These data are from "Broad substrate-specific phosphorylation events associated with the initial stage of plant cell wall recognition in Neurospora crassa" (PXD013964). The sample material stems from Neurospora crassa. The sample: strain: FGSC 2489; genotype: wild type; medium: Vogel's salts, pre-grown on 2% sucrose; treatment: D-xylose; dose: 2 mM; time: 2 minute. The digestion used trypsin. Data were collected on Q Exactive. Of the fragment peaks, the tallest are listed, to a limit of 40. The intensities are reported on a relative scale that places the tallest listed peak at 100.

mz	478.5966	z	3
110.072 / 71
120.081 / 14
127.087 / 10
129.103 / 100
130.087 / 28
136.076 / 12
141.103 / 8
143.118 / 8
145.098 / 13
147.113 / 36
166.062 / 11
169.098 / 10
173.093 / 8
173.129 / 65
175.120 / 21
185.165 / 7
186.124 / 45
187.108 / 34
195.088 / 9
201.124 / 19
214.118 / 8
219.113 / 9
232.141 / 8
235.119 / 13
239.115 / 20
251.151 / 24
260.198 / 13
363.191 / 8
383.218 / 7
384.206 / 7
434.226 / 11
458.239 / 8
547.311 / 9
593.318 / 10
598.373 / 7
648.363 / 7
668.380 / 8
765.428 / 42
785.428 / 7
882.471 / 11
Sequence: SLIHTPHTLASEK - 99%
Formula: C63H104N18O20
Monoisotopic mass: 1432.7674 Da
Precursor mass error: +0.4 ppm
Share of listed intensity explained: 50%
Bonds covered: 7 of 12
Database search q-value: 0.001
Protein: 5-methyltetrahydropteroyltriglutamate--homocysteine S-methyltransferase (met-8, Q1K5P6)
Taxon: Neurospora crassa
Measured neutral mass: 1432.768 Da
Specificity: one end was not made by the enzyme
Residues whose order the peaks leave open: S1-L2, I3-T5, P6-H7, S11-E12
Explained peaks: y1 147.113, y3 363.191, y4 434.226, y5 547.311, y6 648.363, y8 882.471, b2 201.124, y1-H2O 129.103, y1-NH3 130.087, y3-H2O 2+ 173.093, y7-H2O 2+ 384.206, a2 173.129, immonium H 110.072